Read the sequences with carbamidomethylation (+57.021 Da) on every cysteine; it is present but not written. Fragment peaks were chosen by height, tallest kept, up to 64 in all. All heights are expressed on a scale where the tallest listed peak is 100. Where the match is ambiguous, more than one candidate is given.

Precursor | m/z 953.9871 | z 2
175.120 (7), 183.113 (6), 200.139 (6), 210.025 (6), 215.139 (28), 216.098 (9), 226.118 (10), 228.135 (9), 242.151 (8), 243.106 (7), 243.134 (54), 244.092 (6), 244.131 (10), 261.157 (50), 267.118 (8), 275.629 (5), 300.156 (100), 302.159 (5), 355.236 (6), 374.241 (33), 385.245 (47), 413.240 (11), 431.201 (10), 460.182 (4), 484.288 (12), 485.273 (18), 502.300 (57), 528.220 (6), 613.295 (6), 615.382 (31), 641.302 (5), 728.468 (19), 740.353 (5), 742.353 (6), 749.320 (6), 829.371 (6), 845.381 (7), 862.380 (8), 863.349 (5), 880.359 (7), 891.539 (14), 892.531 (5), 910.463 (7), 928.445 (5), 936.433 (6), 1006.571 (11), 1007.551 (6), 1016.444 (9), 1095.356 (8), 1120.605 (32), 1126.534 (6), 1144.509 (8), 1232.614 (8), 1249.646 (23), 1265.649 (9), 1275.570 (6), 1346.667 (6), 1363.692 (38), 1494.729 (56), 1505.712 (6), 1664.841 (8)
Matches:
- LEGIMNENDYLIQINK, probability 0.99
Formula: C83H135N21O28S
Calculated mass: 1905.9506 Da
Explained intensity: 80%
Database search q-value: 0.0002
Precursor neutral mass: 1905.960 Da
Order not fixed by the main ion series: L1-E2, N15-K16
Identified fragments: 200.139 -> int. IN-CO; 215.139 -> a2; 216.098 -> int. NE-CO; 228.135 -> int. IN; 242.151 -> int. IQ; 243.134 -> b2; 244.092 -> int. NE; 244.131 -> y2-NH3; 261.157 -> y2; 300.156 -> b3; 355.236 -> int. LIQ; 374.241 -> y3; 385.245 -> a4; 413.240 -> b4; 431.201 -> int. EGIM; 484.288 -> y4-H2O; 485.273 -> y4-NH3; 502.300 -> y4; 615.382 -> y5; 641.302 -> b6-NH3; 728.468 -> y6; 891.539 -> y7; 1006.571 -> y8; 1016.444 -> b9; 1120.605 -> y9; 1232.614 -> y10-NH3; 1249.646 -> y10; 1275.570 -> b11-NH3; 1346.667 -> y11-NH3; 1363.692 -> y11; 1494.729 -> y12; 1664.841 -> y14

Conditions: Recorded for this sample: organism: Plasmodium falciparum; strain: NF54; extract: streptavidin pull-down of biotinylated proteins; method: nanoLC-MS/MS Orbitrap Exploris 480 DDA positive mode. For digestion, trypsin was used. Precursors were fragmented using HCD.